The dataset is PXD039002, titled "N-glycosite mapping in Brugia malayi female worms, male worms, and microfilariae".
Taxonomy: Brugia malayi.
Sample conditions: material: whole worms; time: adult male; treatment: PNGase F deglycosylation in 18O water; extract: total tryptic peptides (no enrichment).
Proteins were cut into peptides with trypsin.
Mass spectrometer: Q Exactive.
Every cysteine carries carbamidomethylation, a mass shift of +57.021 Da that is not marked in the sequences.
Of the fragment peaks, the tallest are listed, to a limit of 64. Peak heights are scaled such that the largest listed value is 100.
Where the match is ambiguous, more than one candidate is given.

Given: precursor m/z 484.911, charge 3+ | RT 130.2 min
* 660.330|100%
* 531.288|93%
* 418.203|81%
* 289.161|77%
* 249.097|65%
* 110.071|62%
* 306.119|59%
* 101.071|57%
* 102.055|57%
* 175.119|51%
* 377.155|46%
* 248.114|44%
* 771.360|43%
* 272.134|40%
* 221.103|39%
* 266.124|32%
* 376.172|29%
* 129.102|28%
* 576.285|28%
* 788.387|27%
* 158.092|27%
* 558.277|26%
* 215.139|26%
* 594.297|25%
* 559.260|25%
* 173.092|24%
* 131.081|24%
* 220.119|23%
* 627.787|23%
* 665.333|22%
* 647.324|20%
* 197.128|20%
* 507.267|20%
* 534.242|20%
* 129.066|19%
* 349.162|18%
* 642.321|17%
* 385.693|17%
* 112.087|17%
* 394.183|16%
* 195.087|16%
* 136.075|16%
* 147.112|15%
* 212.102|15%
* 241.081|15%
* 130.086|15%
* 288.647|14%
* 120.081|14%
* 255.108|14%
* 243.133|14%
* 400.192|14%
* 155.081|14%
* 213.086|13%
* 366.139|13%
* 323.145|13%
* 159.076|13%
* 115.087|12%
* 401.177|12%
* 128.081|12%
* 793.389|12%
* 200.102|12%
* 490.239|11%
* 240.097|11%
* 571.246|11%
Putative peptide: QHGALSAQELENR (prob. 99%)
PTMs: none
Formula: C59H97N21O22
Calculated monoisotopic mass: 1451.7117 Da
Share of listed intensity explained: 76%
Cleavages seen: 11 of 12
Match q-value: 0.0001
Organism: Brugia malayi
Measured neutral mass: 1451.711 Da
Fragment ions:
175.12 y1
289.16 y2
418.20 y3
531.29 y4
660.33 y5
788.39 y6
266.12 b2
323.15 b3
394.18 b4
507.27 b5
594.30 b6
665.33 b7
793.39 b8
158.09 y1-NH3
272.13 y2-NH3
400.19 y3-H2O
401.18 y3-NH3
642.32 y5-H2O
771.36 y6-NH3
385.69 y6-H2O++
248.11 b2-H2O
249.10 b2-NH3
306.12 b3-NH3
376.17 b4-H2O
377.16 b4-NH3
490.24 b5-NH3
576.29 b6-H2O
288.65 b6-H2O++
647.32 b7-H2O
101.07 a1
129.07 int GA
131.08 int SA-CO
159.08 int SA
195.09 int HG
200.10 int AQ
215.14 int EL-CO
243.13 int EL
102.06 imm. E
110.07 imm. H
112.09 imm. R-NH3